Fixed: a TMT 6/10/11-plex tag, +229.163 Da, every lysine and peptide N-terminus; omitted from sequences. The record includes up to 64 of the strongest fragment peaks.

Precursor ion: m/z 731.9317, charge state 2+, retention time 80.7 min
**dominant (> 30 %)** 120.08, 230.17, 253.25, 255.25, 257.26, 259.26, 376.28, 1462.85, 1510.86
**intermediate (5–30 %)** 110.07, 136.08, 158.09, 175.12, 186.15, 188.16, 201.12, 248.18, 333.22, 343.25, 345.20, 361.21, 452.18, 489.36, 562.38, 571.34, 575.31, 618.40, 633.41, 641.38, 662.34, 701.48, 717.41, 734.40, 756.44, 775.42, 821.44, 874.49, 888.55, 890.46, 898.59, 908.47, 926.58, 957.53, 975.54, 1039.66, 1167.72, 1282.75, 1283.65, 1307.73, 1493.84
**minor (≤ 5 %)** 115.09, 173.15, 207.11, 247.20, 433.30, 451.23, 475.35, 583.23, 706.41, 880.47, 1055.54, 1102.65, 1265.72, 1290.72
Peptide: MVDSIVTLLSR [good, 90%]
Modifications: only the fixed ones
Molecular formula: C61[13C]4H116N15[15N]O19S
Theoretical neutral mass: 1461.8428 Da
Explained intensity: 24%
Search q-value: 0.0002
Precursor neutral mass: 1461.849 Da
Order not shown by the fragments: V2-D3, L8-S10
Fragment assignments: tag ion 230.17 | precursor 1462.85 | y8 888.55 | b5 775.42 | b4 662.34 | b3 575.31 | y1 175.12 | b7-18 957.53 | b1 361.21 | a1 333.22 | b7 975.54 | b6 874.49 | y1-17 158.09 | y10 1102.65

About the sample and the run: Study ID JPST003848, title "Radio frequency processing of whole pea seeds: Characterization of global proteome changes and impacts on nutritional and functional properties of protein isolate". The sample was prepared from Lathyrus oleraceus subsp. oleraceus. Digested with trypsin. The experiment used Q Exactive as its mass spectrometer.